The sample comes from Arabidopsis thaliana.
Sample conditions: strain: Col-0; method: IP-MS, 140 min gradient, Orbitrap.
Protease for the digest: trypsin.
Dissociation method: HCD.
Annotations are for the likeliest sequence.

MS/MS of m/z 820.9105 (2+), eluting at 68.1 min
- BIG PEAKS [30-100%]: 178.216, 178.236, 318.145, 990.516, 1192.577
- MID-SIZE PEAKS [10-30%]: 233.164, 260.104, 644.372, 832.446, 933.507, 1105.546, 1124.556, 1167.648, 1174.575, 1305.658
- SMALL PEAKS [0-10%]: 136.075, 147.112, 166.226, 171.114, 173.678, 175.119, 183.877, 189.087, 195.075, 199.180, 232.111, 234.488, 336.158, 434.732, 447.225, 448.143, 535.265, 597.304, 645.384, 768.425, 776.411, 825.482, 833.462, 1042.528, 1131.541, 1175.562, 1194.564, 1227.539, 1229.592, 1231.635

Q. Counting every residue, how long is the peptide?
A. 16 residues long.

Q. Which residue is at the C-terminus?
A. The residue is arginine (R).

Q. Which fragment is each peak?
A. 175.119 -> y(1) +R; 644.372 -> y(6); 832.446 -> y(8) +ST; 933.507 -> y(9) +T; 990.516 -> y(10) +G; 1105.546 -> y(11) +D; 1192.577 -> y(12) +S; 1305.658 -> y(13) +I; 189.087 -> b(2) +TS; 336.158 -> b(3) +F; 1174.575 -> y(12)-H2O; 1175.562 -> y(12)-NH3; 318.145 -> b(3)-H2O

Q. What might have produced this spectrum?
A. TSFISDGTSTPLSTAR
Confidence in the match: 0.99

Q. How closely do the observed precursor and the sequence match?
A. A theoretical m/z of 820.9099 puts the error at +0.7 ppm.